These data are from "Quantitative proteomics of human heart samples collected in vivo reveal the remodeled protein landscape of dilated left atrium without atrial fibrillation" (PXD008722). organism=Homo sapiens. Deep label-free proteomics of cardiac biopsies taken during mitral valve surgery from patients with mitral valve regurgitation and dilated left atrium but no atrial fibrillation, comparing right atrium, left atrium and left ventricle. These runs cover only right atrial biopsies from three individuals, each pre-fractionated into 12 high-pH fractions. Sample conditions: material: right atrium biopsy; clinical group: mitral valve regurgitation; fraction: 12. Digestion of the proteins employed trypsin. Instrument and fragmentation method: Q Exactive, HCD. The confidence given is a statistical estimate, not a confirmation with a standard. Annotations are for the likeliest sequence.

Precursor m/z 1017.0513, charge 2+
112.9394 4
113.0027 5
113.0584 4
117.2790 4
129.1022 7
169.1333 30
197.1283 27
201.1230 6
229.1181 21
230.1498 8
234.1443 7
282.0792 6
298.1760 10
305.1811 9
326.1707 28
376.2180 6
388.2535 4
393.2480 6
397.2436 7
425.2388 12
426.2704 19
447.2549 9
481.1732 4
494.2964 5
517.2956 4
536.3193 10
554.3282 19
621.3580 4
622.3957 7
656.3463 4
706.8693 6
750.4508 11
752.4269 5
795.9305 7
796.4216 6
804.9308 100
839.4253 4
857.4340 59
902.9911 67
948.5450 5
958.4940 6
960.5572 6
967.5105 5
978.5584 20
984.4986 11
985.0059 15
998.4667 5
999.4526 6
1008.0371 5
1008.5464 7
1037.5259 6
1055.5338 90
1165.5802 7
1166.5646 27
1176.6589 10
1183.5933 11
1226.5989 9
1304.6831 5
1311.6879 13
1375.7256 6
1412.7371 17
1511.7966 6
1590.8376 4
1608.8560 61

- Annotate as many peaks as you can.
  129.1022 (y1-H2O), 169.1333 (internal PV-CO), 197.1283 (internal PV), 201.1230 (a2), 229.1181 (b2), 230.1498 (internal TK), 234.1443 (y2), 298.1760 (a3), 305.1811 (y3), 326.1707 (b3), 376.2180 (y4), 393.2480 (internal PVPV), 397.2436 (a4), 425.2388 (b4), 426.2704 (internal PVTK), 447.2549 (y5), 494.2964 (internal PVPVT), 554.3282 (internal PVTKQ), 621.3580 (b6), 656.3463 (y13(2+)), 706.8693 (y14(2+)), 795.9305 (y16-H2O(2+)), 796.4216 (y16-NH3(2+)), 804.9308 (y16(2+)), 839.4253 (y9-H2O), 857.4340 (y9), 902.9911 (y18(2+)), 960.5572 (b9-H2O), 967.5105 (y19(2+)), 978.5584 (b9), 1008.0371 (prec-H2O(2+)), 1008.5464 (prec-H2O(2+) 13C), 1037.5259 (y11-H2O), 1055.5338 (y11), 1165.5802 (y12-H2O), 1166.5646 (y12-NH3), 1176.6589 (b11), 1183.5933 (y12), 1311.6879 (y13), 1412.7371 (y14), 1511.7966 (y15), 1590.8376 (y16-H2O), 1608.8560 (y16)

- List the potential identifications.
  VEPVPVTKQPTPPSEAAASK
Chance of being right: 99%
Could also be: none close

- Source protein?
  Kinectin (KTN1, Q86UP2), residues 143 to 162.

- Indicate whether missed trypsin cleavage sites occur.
  1; cleavage was missed after K8.

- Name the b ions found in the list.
  b2, b3, b4, b6, b9 and b11.

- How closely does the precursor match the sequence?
  Calculated m/z 1017.0493 implies an error of +2.0 ppm.